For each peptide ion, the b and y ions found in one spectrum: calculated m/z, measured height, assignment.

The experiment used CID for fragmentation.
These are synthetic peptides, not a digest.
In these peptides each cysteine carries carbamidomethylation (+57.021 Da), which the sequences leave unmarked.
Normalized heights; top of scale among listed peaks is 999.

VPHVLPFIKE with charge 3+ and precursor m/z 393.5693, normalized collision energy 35
#1 197.128 20 <b2>
#2 217.132 10 <b4^2>
#3 273.674 190 <b5^2>
#4 276.155 20 <y2>
#5 317.184 999 <y5^2>
#6 322.200 90 <b6^2>
#7 334.187 30 <b3>
#8 373.726 30 <y6^2>
#9 433.256 120 <b4>
#10 491.790 10 <y8^2>
#11 536.308 80 <y4>
#12 540.316 150 <y9^2>
#13 546.340 300 <b5>
#14 633.361 330 <y5>

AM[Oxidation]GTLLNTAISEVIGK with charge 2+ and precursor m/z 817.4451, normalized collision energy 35
#1 276.101 21 <b3>
#2 317.218 150 <y3>
#3 377.149 64 <b4>
#4 408.745 43 <y8^2>
#5 416.287 118 <y4>
#6 490.233 118 <b5>
#7 545.329 86 <y5>
#8 603.317 161 <b6>
#9 632.361 505 <y6>
#10 708.409 21 <y14^2>
#11 717.360 86 <b7>
#12 745.445 290 <y7>
#13 781.927 43 <y15^2>
#14 889.445 54 <b9>
#15 917.530 365 <y9>
#16 1002.529 129 <b10>
#17 1031.573 999 <y10>
#18 1089.561 21 <b11>
#19 1144.657 730 <y11>
#20 1218.604 54 <b12>
#21 1257.741 258 <y12>
#22 1317.672 107 <b13>
#23 1358.789 43 <y13>
#24 1415.810 311 <y14>
#25 1430.756 150 <b14>
#26 1487.777 11 <b15>

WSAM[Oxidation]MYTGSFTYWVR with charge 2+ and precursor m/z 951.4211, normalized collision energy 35
#1 274.119 66 <b2>
#2 345.156 26 <b3>
#3 460.267 500 <y3>
#4 492.191 118 <b4>
#5 508.253 13 <y8^2>
#6 558.777 79 <y9^2>
#7 623.232 500 <b5>
#8 640.309 26 <y10^2>
#9 705.829 53 <y11^2>
#10 724.378 368 <y5>
#11 779.347 105 <y12^2>
#12 786.295 223 <b6>
#13 858.381 53 <y14^2>
#14 871.446 447 <y6>
#15 887.343 118 <b7>
#16 944.364 289 <b8>
#17 958.478 276 <y7>
#18 1015.500 999 <y8>
#19 1031.396 53 <b9>
#20 1116.547 946 <y9>
#21 1178.464 53 <b10>
#22 1279.512 552 <b11>
#23 1410.651 197 <y11>
#24 1442.576 53 <b12>
#25 1557.687 39 <y12>
#26 1628.655 26 <b13>
#27 1727.723 13 <b14>

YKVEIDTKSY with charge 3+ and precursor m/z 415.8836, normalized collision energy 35
#1 182.081 280 <y1>
#2 249.632 30 <y4^2>
#3 260.642 30 <b4^2>
#4 269.113 20 <y2>
#5 292.166 50 <b2>
#6 307.145 120 <y5^2>
#7 317.184 220 <b5^2>
#8 363.687 70 <y6^2>
#9 374.697 260 <b6^2>
#10 391.234 20 <b3>
#11 397.208 100 <y3>
#12 425.221 20 <b7^2>
#13 477.743 80 <y8^2>
#14 489.269 20 <b8^2>
#15 498.256 320 <y4>
#16 520.277 250 <b4>
#17 532.785 999 <b9^2>
#18 541.790 190 <y9^2>
#19 613.283 460 <y5>
#20 633.361 70 <b5>
#21 726.367 30 <y6>
#22 748.388 10 <b6>

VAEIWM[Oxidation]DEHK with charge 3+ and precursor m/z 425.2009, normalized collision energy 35
#1 171.113 110 <b2>
#2 300.155 20 <b3>
#3 431.182 10 <y6^2>
#4 487.724 110 <y7^2>
#5 528.241 10 <y4>
#6 552.245 999 <y8^2>
#7 587.763 689 <y9^2>
#8 861.356 10 <y6>

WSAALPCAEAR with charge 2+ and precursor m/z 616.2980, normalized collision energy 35
#1 246.156 20 <y2>
#2 274.119 30 <b2>
#3 345.156 20 <b3>
#4 352.163 20 <y6^2>
#5 416.193 70 <b4>
#6 479.742 10 <y9^2>
#7 529.277 290 <b5>
#8 606.266 20 <y5>
#9 703.319 999 <y6>
#10 816.403 180 <y7>
#11 887.440 90 <y8>
#12 958.477 120 <y9>
#13 986.440 10 <b9>
#14 1045.510 20 <y10>

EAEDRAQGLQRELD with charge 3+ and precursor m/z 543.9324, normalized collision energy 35
#1 247.129 107 <y2>
#2 330.669 107 <y5^2>
#3 336.651 36 <b6^2>
#4 387.211 107 <y6^2>
#5 415.722 214 <y7^2>
#6 479.751 107 <y8^2>
#7 485.733 36 <b9^2>
#8 515.270 71 <y9^2>
#9 532.273 642 <y4>
#10 593.320 107 <y10^2>
#11 650.834 214 <y11^2>
#12 660.331 999 <y5>
#13 692.334 36 <b12^2>
#14 715.355 250 <y12^2>
#15 748.876 250 <b13^2>
#16 773.415 71 <y6>
#17 830.437 392 <y7>